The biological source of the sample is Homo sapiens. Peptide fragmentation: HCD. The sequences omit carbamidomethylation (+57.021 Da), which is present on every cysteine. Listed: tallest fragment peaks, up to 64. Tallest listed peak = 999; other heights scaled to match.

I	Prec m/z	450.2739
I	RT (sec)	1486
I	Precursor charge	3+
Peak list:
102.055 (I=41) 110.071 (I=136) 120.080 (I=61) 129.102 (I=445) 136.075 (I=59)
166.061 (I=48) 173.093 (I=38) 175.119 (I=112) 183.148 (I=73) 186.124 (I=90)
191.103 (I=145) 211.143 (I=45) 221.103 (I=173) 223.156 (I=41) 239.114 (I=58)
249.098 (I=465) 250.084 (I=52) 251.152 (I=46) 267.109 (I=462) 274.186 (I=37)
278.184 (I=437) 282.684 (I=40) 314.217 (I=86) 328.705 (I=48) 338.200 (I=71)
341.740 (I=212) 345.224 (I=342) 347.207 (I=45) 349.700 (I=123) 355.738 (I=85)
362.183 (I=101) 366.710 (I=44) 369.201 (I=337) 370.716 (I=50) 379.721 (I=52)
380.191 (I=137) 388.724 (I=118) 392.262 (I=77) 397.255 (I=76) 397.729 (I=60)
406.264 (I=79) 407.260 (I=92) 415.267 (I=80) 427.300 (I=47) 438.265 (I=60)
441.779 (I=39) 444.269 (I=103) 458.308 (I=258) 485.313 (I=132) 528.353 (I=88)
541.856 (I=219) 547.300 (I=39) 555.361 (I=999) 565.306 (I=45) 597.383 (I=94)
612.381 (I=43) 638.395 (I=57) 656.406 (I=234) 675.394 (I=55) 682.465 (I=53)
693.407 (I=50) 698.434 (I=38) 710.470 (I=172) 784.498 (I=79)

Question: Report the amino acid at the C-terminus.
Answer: Arginine (R)

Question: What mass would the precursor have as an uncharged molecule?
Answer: That works out to 1347.800 Da: (m/z − 1.00728) × 3.

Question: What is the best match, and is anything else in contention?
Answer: EHIGKKTPIAVR (confidence 99%)

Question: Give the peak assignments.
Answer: 175.119 [y1], 274.186 [y2], 345.224 [y3], 458.308 [y4], 555.361 [y5], 278.184 [y5 2+], 656.406 [y6], 328.705 [y6 2+], 784.498 [y7], 485.313 [y9 2+], 541.856 [y10 2+], 407.260 [y11 3+], 267.109 [b2], 380.191 [b3], 565.306 [b5], 693.407 [b6], 347.207 [b6 2+], 397.729 [b7 2+], 638.395 [y6-H2O], 249.098 [b2-H2O], 362.183 [b3-H2O], 547.300 [b5-H2O], 675.394 [b6-H2O], 338.200 [b6-H2O 2+], 388.724 [b7-H2O 2+], 102.055 [a1], 239.114 [a2], 444.269 [precursor-H2O 3+], 183.148 [internal PI-CO], 186.124 [internal GK], 211.143 [internal PI], 223.156 [internal HI-CO], 251.152 [internal HI], 314.217 [internal GKK], 415.267 [internal GKKT], 427.300 [internal IGKK], 110.071 [imm. H]